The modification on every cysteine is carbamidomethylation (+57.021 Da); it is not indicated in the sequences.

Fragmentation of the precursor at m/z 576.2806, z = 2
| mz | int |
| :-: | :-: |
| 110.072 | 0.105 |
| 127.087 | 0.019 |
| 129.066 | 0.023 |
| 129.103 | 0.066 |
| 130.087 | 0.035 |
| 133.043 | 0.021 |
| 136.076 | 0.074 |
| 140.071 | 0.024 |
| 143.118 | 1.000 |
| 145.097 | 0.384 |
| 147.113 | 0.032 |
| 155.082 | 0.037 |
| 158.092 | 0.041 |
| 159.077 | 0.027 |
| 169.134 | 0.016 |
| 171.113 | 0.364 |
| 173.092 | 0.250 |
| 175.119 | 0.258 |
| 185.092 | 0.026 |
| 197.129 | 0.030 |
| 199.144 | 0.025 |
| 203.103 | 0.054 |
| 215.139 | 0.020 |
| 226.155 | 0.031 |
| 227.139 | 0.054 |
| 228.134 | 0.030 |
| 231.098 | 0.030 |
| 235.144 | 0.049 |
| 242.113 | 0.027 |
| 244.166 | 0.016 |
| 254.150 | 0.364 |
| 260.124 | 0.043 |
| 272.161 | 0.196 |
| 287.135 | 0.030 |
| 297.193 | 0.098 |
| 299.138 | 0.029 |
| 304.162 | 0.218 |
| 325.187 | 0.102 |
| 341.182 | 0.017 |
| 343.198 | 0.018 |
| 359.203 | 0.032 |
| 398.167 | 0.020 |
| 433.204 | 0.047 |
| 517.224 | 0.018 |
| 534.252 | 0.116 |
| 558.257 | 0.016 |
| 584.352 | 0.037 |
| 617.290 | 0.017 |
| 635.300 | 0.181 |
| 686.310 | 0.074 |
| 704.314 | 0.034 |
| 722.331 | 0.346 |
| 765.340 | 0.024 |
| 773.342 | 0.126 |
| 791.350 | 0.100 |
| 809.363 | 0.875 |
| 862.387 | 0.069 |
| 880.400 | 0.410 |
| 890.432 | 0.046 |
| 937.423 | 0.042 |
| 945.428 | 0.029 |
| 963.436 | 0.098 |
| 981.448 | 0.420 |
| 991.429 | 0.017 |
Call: GITASSTTEER
Confidence: 99%
Mods: none; Formula: C45H78N14O21; Calculated mass: 1150.5466 Da; Mass error: +0.0 ppm; Bonds covered: 9 of 10; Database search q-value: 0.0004; Observed mass: 1150.547 Da; Termini: one end was not made by the enzyme; Residues whose order the peaks leave open: G1-I2
Ions assigned: 143.118 -> a2, 809.363 -> y7, 981.448 -> y9, 880.400 -> y8, 145.097 -> TA-CO internal, 171.113 -> b2, 254.150 -> b3-H2O, 722.331 -> y6, 175.119 -> y1, 173.092 -> TA internal, 304.162 -> y2, 272.161 -> b3, 635.300 -> y5, 534.252 -> y4, 325.187 -> b4-H2O, 791.350 -> y7-H2O, 963.436 -> y9-H2O, 862.387 -> y8-H2O, 203.103 -> TT internal, 433.204 -> y3, 260.124 -> TAS internal, 158.092 -> y1-NH3, 155.082 -> TA-H2O internal, 704.314 -> y6-H2O, 231.098 -> TE internal, 287.135 -> y2-NH3, 197.129 -> IT-H2O internal, 159.077 -> AS internal, 242.113 -> TAS-H2O internal, 185.092 -> TT-H2O internal, 215.139 -> IT internal, 343.198 -> b4, 517.224 -> y4-NH3, 617.290 -> y5-H2O, 244.166 -> a3

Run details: The study covers Spodoptera frugiperda and Trichoplusia ni. Digestion of the proteins employed trypsin. Multiply charged fragments may be listed at their singly charged m/z, since the data were charge-deconvoluted.